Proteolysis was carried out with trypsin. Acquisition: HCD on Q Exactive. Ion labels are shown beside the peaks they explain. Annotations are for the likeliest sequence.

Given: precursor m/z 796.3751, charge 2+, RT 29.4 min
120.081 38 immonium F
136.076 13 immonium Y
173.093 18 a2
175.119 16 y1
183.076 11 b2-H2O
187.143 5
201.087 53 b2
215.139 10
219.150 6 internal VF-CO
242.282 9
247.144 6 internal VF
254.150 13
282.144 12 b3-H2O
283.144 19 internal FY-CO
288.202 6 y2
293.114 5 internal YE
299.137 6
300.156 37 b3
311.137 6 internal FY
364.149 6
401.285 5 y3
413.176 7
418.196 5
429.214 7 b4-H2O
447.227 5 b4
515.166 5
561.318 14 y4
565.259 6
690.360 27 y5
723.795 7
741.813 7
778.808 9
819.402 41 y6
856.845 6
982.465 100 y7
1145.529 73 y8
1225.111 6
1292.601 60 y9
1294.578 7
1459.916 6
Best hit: EAVFYYEEC[+57.0215]ILR
Probability correct: 0.99
Mods: carbamidomethylation on C9 | Molecular formula: C73H106N16O22S | Explained intensity: 83% | Bond coverage: 10 of 11 | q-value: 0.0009 | Order taken from the database: E1-A2